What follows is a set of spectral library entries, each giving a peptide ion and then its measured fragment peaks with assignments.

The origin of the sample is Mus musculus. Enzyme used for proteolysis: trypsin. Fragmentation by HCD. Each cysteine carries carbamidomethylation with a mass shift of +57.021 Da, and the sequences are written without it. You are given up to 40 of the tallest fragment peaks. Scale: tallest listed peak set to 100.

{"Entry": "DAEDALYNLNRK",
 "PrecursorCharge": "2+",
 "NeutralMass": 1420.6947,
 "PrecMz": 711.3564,
 "data": [[102.056, 14, "E immonium"], [112.051, 28], [120.081, 8], [129.103, 18, "y1-H2O"], [136.062, 100], [136.076, 11, "Y immonium"], [147.113, 9, "y1"], [152.057, 26], [159.077, 41, "a2"], [175.119, 8], [187.072, 43, "b2"], [201.087, 8, "int. AE"], [209.458, 24], [209.464, 42], [245.077, 9, "int. ED"], [303.978, 18], [312.049, 13], [316.114, 23, "b3"], [330.060, 10], [413.131, 11, "b4-H2O"], [417.257, 11, "y3"], [431.141, 24, "b4"], [496.288, 12, "y8^2"], [502.178, 30, "b5"], [530.342, 14, "y4"], [553.801, 13, "y9^2"], [615.262, 10, "b6"], [618.324, 7, "y10^2"], [627.359, 8, "y5-NH3"], [644.384, 45, "y5"], [653.842, 9, "y11^2"], [679.353, 8], [702.845, 7, "p-NH3^2"], [790.422, 14, "y6-NH3"], [807.449, 79, "y6"], [903.507, 8, "y7-NH3"], [920.533, 40, "y7"], [991.570, 25, "y8"], [1106.597, 29, "y9"], [1235.637, 8, "y10"]]}
Reliability: 99%